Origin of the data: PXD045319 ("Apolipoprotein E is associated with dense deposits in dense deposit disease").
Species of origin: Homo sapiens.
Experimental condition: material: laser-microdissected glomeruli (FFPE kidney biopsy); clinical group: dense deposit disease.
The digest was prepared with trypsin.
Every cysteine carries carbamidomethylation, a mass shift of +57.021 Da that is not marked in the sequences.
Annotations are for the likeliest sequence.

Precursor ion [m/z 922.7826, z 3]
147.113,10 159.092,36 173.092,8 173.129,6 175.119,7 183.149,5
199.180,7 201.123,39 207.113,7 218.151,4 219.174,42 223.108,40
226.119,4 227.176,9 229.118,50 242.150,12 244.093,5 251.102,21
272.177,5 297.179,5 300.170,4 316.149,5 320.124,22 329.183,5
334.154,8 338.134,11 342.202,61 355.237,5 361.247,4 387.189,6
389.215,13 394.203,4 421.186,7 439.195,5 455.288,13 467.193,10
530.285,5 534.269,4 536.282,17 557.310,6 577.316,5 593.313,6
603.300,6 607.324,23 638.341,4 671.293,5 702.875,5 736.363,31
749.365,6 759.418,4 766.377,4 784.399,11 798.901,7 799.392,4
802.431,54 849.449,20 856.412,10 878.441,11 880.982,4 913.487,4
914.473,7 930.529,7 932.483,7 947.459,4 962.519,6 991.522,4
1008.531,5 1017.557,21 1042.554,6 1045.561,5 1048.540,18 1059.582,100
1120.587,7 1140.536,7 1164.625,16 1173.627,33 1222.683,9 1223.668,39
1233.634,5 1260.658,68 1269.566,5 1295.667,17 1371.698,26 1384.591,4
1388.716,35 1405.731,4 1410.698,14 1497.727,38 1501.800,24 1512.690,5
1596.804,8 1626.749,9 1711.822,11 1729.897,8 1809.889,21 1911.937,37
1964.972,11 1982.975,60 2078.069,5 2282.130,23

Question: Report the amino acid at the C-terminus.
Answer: Lysine, written K.

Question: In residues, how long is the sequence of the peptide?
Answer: 24 residues.

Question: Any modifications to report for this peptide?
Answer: No, none to report.

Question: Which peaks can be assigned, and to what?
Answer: 147.113 is y1 +K | 361.247 is y3 +TL | 577.316 is y5 +SE | 802.431 is y7 +PQ | 930.529 is y8 +K | 1017.557 is y9 +S | 1164.625 is y10 +F | 1295.667 is y11 +M | 1410.698 is y12 +D | 1497.727 is y13 +S | 749.365 is y13++ | 1596.804 is y14 +V | 798.901 is y14++ | 1711.822 is y15 +D | 856.412 is y15++ | 1911.937 is y17 +TV | 1982.975 is y18 +A | 1048.540 is y19++ +L | 2282.130 is y20 +W | 251.102 is b2 +SY | 338.134 is b3 +S | 913.487 is y8-NH3 | 947.459 is y17-H2O++ | 1964.972 is y18-H2O | 2078.069 is y19-H2O | 320.124 is b3-H2O | 467.193 is b4-H2O | 223.108 is a2 | 316.149 is int TVD | 387.189 is int ATVD | 421.186 is int SFW | 534.269 is int SFWL | 159.092 is imm(W)

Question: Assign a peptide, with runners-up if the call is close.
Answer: SYSFWLATVDVSDMFSKPQSETLK
Match confidence: 99%